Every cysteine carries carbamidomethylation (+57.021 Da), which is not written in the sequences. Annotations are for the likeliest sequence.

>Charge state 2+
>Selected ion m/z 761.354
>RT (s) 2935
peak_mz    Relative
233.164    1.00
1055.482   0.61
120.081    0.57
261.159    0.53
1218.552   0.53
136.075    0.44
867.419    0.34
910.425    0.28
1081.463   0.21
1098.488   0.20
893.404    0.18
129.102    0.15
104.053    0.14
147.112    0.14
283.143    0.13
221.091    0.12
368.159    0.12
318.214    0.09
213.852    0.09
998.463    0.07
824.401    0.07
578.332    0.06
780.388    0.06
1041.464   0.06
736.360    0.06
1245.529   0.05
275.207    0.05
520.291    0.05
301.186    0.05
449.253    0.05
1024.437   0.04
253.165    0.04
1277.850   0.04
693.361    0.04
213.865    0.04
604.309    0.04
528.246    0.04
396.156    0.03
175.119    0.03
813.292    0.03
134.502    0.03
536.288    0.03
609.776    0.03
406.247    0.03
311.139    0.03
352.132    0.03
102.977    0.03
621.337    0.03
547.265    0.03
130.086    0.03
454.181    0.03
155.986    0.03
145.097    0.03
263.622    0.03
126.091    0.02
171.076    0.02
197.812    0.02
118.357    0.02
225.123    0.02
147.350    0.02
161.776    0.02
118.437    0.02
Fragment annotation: -
Best hit: unknown
Measured neutral mass: 1520.693 Da

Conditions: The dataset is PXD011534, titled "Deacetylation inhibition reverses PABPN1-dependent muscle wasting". Sample from Mus musculus. Conditions of this sample: genotype: PABPN1 knockdown (shRNA); extract: acetyl-lysine peptide enrichment. Proteins were cut into peptides with trypsin. MS instrument: Q Exactive.